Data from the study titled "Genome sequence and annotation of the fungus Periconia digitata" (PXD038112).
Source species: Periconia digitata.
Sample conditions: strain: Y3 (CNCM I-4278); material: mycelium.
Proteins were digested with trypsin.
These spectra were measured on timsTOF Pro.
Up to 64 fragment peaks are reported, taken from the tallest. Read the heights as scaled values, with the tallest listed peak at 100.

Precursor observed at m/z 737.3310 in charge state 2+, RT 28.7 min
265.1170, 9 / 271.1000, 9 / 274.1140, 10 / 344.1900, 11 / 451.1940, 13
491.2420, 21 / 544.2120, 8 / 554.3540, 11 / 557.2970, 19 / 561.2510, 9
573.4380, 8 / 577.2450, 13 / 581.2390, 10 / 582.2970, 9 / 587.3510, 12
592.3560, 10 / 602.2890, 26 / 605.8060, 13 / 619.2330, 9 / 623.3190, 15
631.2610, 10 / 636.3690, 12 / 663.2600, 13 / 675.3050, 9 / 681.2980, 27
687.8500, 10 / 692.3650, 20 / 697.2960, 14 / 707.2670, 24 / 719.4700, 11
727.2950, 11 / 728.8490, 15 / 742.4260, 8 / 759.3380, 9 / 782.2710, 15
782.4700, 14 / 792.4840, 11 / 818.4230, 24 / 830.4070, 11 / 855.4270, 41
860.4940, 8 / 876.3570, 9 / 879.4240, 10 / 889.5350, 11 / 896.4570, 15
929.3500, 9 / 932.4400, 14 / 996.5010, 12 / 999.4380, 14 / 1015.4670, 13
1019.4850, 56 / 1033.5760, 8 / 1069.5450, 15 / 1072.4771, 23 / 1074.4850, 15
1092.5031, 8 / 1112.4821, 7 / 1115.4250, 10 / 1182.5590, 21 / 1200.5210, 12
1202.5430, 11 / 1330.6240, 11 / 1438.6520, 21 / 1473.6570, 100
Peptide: LC[Carbamidomethyl]QGC[Carbamidomethyl]YFADALR, strong
PTMs: carbamidomethylation on C2 and carbamidomethylation on C5
Formula: C63H96N18O19S2
Calculated monoisotopic mass: 1472.6541 Da
Error: -4.5 ppm
Share of listed intensity explained: 17%
Cleavages seen: 7 of 11
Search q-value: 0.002
Protein match: Elongator complex protein 1 (PDIGIT_LOCUS11435, A0A9W4UNM4)
Position in protein: 1048-1059
Organism: Periconia digitata
Observed mass: 1472.647 Da
Peptide ends: one end was not made by the enzyme
Fragment assignments: y6+ = 692.3650 | y7+ = 855.4270 | y8+ = 1015.4670 | y9+ = 1072.4771 | y10+ = 1200.5210 | b2+ = 274.1140 | b5+ = 619.2330 | b7+ = 929.3500 | b9+ = 1115.4250 | y10-H2O+ = 1182.5590